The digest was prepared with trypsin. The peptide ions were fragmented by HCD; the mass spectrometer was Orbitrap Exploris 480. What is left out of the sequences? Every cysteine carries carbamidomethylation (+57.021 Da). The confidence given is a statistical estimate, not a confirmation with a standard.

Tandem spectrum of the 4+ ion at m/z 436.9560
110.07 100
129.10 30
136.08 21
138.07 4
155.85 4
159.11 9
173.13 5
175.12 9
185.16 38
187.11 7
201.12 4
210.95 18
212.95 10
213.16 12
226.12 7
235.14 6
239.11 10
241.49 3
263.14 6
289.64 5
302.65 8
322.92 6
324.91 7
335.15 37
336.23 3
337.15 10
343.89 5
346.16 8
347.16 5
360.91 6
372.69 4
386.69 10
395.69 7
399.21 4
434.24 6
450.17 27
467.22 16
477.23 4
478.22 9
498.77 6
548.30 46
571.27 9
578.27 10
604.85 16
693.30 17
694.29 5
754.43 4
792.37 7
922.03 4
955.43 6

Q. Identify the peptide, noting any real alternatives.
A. HTVEHSVYVDKDCR [99%]

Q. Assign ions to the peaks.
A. 110.07 (imm(H)), 136.08 (imm(Y)), 159.11 (internal SV-CO), 173.13 (internal TV-CO), 175.12 (y1), 187.11 (internal SV), 201.12 (internal TV), 235.14 (internal VY-CO), 239.11 (b2), 263.14 (internal VY), 289.64 (y4++), 302.65 (b5++), 335.15 (y2), 337.15 (b6-H2O++), 346.16 (b6++), 347.16 (y5++), 386.69 (b7-H2O++), 395.69 (b7++), 450.17 (y3), 467.22 (b4), 477.23 (b8++), 478.22 (y7++), 571.27 (y9++), 578.27 (y4), 693.30 (y5), 792.37 (y6), 955.43 (y7)

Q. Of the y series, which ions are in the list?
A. y1, y2, y3, y4, y5, y6, y7 and y9.